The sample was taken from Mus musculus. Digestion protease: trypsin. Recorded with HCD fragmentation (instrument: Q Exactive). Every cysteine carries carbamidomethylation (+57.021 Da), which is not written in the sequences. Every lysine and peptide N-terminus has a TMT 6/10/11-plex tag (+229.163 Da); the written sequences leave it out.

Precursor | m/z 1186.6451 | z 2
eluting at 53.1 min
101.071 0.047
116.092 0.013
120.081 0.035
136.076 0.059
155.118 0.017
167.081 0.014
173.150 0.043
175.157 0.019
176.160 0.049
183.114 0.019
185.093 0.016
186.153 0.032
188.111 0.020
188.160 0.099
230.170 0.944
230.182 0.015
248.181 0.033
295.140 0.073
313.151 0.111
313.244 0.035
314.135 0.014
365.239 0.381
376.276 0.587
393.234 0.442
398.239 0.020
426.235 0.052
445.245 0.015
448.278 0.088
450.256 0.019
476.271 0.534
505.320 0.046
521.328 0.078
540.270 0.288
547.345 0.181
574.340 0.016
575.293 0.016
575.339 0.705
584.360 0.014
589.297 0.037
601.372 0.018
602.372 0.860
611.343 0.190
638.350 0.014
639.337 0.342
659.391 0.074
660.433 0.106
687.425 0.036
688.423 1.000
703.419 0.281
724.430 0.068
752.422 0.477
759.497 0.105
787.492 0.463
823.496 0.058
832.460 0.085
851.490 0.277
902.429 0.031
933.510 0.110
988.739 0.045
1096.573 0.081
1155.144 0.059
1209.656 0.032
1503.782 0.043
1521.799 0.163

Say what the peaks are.
immonium Q (101.071) | immonium Y (136.076) | internal-PS-H2O (167.081) | internal-PS (185.093) | tag ion (230.170) | internal-PSQ-H2O (295.140) | internal-PSQ (313.151) | a1 (365.239) | y1 (376.276) | b1 (393.234) | internal-PSQL (426.235) | b2-CH4SO (476.271) | y2 (505.320) | b2 (540.270) | b3-CH4SO (575.339) | y3-H2O (584.360) | internal-PSQLY (589.297) | y3 (602.372) | a3 (611.343) | b3 (639.337) | b4-CH4SO (688.423) | y4 (703.419) | a4 (724.430) | b4 (752.422) | b5-CH4SO (787.492) | a5 (823.496) | y5 (832.460) | b5 (851.490) | y6 (933.510) | y7 (1096.573) | y8 (1209.656) | y11-H2O (1503.782) | y11 (1521.799)

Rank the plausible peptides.
1) YM[Oxidation]VLVPSQLYTETPEK - 0.99

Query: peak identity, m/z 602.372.
m/z 602.372, ion y3, the last 3 residues (PEK), charge 1+.

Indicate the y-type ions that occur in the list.
y1, y2, y3, y4, y5, y6, y7, y8 and y11.